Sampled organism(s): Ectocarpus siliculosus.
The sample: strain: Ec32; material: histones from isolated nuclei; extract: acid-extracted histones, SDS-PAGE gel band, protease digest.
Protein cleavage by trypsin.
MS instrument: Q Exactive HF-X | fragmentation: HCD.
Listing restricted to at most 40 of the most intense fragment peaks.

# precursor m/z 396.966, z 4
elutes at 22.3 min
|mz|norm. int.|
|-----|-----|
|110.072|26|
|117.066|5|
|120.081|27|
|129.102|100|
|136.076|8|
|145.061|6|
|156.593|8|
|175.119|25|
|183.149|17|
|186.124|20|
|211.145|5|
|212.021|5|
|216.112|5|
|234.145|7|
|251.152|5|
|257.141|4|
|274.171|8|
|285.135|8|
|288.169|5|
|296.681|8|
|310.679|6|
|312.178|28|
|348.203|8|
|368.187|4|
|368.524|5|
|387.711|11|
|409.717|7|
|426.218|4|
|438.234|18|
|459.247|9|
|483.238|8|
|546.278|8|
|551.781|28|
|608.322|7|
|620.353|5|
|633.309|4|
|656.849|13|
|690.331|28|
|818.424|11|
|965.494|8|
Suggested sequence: SGKPLHFKGSSFHR, probability 0.99
Modified residues: none | Elemental formula: C72H109N23O18 | Calculated mass: 1583.8321 Da | Explained intensity: 67% | Bonds covered: 12 of 13 | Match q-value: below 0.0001 | Protein's organism: Ectocarpus siliculosus | Neutral mass: 1583.835 Da
Fragment matches:
690.33: y6
551.78: y9^2+
312.18: y2
120.08: Imm-F
110.07: Imm-H
175.12: y1
186.12: internal GK
438.23: y11^3+
183.15: internal PL-CO
656.85: y11^2+
818.42: y7
459.25: y3
156.59: y2^2+
965.49: y8
348.20: internal PLH
285.14: internal HF
546.28: y4
608.32: y10^2+
409.72: y7^2+
310.68: b6^2+
145.06: b2
368.52: y9^3+ M+1
117.07: a2
620.35: b6
211.15: internal PL
251.15: internal LH
368.19: y9^3+
257.14: internal HF-CO
633.31: y5